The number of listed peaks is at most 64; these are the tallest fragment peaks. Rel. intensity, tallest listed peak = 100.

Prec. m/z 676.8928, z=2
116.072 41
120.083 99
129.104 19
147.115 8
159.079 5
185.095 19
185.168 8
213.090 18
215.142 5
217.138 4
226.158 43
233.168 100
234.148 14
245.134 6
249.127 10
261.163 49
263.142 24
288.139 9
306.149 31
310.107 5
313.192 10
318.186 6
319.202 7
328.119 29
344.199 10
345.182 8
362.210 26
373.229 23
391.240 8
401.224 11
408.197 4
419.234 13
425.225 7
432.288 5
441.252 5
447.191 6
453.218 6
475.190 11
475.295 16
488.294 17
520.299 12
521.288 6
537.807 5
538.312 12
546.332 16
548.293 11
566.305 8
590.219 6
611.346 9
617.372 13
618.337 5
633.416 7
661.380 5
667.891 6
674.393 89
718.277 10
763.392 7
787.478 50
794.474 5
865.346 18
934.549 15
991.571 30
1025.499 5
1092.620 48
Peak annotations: 233.168 = a2, 120.083 = F immonium, 674.393 = y7, 787.478 = y8, 261.163 = b2, 1092.620 = y11, 306.149 = int(FTG), 991.571 = b10, 362.210 = b3, 129.104 = y1-H2O, 546.332 = y5, 475.295 = y4, 934.549 = y9, 234.148 = y2, 419.234 = b4, 617.372 = y6, 538.312 = a5, 401.224 = b4-H2O, 548.293 = b5-H2O, 313.192 = int(ALQ), 249.127 = int(FT), 344.199 = b3-H2O, 288.139 = int(FTG-H2O), 611.346 = y12-H2O^2, 345.182 = y3-NH3, 147.115 = y1, 566.305 = b5, 318.186 = int(GFI), 453.218 = int(FTGF), 667.891 = parent-H2O^2, 537.807 = y11-H2O^2, 661.380 = b6-H2O, 159.079 = int(TG)
What it could be:
- LFTGFIGAALQSK	99%
Mass error: +15.6 ppm
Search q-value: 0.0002
Protein match: CTP synthase (pyrG, A0A2R7ZW47)
Location: 521-533
Taxon: Carnobacterium divergens
Observed mass: 1351.771 Da
Probably co-isolated: DPDFDQFPKFP/2 at m/z 676.82, with 116.072 = y1, 213.090 = b2, 263.142 = y2, 328.119 = b3, 391.240 = y3, 475.190 = b4, 488.294 = y4, 590.219 = b5, 718.277 = b6, 865.346 = b7

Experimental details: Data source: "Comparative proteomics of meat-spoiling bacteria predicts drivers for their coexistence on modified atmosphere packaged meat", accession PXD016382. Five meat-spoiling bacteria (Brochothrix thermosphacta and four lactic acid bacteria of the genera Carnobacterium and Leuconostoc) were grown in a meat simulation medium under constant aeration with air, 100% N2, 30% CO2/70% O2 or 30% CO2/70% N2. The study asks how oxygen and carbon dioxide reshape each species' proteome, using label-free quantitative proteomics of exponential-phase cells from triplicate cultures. Conditions of this sample: material: bacterial cells; medium: meat simulation medium; time: exponential growth phase. The digestion used trypsin. The mass spectrometer used was Q Exactive HF-X, with HCD as the fragmentation method.